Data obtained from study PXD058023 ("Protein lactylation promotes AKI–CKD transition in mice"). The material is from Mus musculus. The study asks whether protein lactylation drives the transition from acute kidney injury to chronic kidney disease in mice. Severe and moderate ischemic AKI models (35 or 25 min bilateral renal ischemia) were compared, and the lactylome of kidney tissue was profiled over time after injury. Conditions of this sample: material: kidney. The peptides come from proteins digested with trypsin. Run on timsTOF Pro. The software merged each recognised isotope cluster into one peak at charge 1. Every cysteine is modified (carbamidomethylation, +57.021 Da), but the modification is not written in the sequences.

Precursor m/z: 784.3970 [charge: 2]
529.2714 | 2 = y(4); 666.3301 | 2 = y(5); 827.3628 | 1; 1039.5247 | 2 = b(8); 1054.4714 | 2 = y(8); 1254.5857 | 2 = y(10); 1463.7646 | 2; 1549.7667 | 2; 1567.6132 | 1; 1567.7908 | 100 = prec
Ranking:
#1 LK[Lactyl]SLDICHPQER (confidence 35%)
Neutral mass: 1566.779 Da